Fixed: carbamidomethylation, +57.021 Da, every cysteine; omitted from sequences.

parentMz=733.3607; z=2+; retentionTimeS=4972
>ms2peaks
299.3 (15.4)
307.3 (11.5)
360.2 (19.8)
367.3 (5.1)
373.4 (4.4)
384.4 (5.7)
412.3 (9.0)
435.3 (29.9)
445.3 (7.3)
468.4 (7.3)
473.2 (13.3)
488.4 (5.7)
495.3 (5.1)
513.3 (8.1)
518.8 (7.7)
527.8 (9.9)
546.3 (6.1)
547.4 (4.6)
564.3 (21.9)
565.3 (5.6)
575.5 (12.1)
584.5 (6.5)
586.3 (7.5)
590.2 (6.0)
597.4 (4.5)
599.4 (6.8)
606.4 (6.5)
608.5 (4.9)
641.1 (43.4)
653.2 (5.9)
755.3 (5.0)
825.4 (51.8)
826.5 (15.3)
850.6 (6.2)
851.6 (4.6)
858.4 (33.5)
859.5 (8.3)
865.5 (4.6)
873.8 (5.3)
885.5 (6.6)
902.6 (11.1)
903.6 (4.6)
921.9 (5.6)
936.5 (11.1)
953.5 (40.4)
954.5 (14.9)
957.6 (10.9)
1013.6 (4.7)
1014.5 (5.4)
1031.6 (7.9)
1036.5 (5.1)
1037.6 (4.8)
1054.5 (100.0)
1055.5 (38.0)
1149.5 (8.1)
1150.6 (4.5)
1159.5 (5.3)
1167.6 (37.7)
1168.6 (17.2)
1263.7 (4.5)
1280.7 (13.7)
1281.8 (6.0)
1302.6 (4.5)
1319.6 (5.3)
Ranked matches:
  GQLLTQNFEGACK, probability 99%
Theoretical neutral mass: 1464.7031 Da
Precursor error: +2.5 ppm
Bond coverage: 9 of 12
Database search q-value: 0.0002
Protein match: S-formylglutathione hydrolase (B9G79_14000, A0A1Z3NAY3)
Location: 229-241
Taxon: Bdellovibrio bacteriovorus
Order taken from the database: G1-Q2, N7-F8, G10-A11
What each peak is: 1054.5 y9 | 825.4 y7 | 641.1 y11²⁺ | 953.5 y8 | 1055.5 y9 M+1 | 1167.6 y10 | 435.3 y4 | 564.3 y5 | 360.2 y3-H2O | 1168.6 y10 M+1 | 299.3 b3 | 826.5 y7 M+1 | 954.5 y8 M+1 | 1280.7 y11 | 575.5 y10-H2O²⁺ | 307.3 y2 | 902.6 b8 | 936.5 y8-NH3 | 527.8 y9²⁺ | 412.3 b4 | 513.3 b5 | 1149.5 y10-H2O | 1031.6 b9 | 885.5 b8-NH3 | 584.5 y10²⁺ | 546.3 y5-H2O | 1281.8 y11 M+1 | 384.4 a4 | 565.3 y5 M+1 | 1014.5 b9-NH3 | 1159.5 b11 | 1319.6 b12 | 495.3 b5-H2O | 1036.5 y9-H2O | 1013.6 b9-H2O | 903.6 b8 M+1 | 1263.7 y11-NH3 | 1302.6 b12-NH3

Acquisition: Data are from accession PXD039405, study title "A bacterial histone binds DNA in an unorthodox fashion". The protein sample was treated with trypsin for digestion. MS/MS fragmentation: CID. Fragment m/z values are accurate only to about 0.5.